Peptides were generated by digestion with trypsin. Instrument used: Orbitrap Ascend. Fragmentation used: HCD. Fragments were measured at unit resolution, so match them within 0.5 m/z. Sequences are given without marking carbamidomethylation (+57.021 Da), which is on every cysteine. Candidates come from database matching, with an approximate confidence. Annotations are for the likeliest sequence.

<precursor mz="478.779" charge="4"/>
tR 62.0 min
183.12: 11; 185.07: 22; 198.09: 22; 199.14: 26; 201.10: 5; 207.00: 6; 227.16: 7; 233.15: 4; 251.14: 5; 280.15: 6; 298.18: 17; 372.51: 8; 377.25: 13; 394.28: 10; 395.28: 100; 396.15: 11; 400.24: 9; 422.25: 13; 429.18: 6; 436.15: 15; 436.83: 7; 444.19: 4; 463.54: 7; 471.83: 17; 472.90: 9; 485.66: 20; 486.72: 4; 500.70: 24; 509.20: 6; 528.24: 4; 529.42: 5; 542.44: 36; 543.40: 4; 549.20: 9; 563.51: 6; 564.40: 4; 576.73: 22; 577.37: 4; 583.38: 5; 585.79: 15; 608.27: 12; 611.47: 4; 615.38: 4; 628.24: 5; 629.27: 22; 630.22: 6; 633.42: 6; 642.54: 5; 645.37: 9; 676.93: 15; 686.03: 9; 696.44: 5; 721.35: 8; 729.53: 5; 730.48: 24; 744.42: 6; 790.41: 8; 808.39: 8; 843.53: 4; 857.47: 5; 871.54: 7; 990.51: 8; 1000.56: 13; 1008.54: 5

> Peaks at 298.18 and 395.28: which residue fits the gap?
The gap is 97.10, which matches proline (P), residue mass 97.05.

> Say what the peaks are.
185.07 is y1; 298.18 is y2; 395.28 is y3; 198.09 is y3++; 629.27 is y5; 471.83 is y8++; 227.16 is b2; 871.54 is b7; 436.15 is b7++; 485.66 is b8++; 585.79 is b10++; 642.54 is b11++; 686.03 is b12++; 280.15 is y2-H2O; 377.25 is y3-H2O; 676.93 is b12-H2O++; 199.14 is a2; 542.44 is b9++ or y4; 576.73 is b15+++ or b10-H2O++; 396.15 is y3 13C; 630.22 is y5 13C

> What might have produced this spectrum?
#1 IIK[+8.0142]PCNHVLSLSFPIR[+10.0083] (0.99)